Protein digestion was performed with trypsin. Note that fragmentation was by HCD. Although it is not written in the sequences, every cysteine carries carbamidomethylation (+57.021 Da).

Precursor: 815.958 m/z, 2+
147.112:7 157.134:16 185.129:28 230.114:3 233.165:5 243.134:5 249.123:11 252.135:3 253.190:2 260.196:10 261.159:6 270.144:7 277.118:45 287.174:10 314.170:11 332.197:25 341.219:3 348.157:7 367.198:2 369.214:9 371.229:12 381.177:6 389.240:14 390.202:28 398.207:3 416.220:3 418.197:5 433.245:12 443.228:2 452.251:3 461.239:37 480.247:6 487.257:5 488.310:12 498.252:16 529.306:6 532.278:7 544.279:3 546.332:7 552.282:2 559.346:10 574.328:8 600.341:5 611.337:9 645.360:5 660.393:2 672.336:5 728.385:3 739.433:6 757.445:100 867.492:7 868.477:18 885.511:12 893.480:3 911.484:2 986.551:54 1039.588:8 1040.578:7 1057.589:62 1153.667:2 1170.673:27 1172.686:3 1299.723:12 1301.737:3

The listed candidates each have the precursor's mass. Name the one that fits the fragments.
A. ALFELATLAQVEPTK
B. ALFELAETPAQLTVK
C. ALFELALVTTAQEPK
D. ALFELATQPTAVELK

Option: D; peptide: ALFELATQPTAVELK.

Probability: 99%
Annotation: y1 = 147.112, a2 = 157.134, b2 = 185.129, internal TQ = 230.114, internal LF-CO = 233.165, internal EL = 243.134, internal FE-CO = 249.123, internal PTA-H2O = 252.135, y2 = 260.196, internal LF = 261.159, internal PTA = 270.144, internal FE = 277.118, internal ELA = 314.170, b3 = 332.197, internal PTAV = 369.214, y3-H2O = 371.229, y3 = 389.240, internal LFE = 390.202, internal ATQP = 398.207, a4 = 433.245, b4-H2O = 443.228, b4 = 461.239, y4 = 488.310, a5 = 546.332, y5 = 559.346, b5 = 574.328, internal PTAVEL = 611.337, b6 = 645.360, y6 = 660.393, y7-H2O = 739.433, y7 = 757.445, y8-H2O = 867.492, y8-NH3 = 868.477, y8 = 885.511, y9 = 986.551, y10-H2O = 1039.588, y10 = 1057.589, y11 = 1170.673, y12 = 1299.723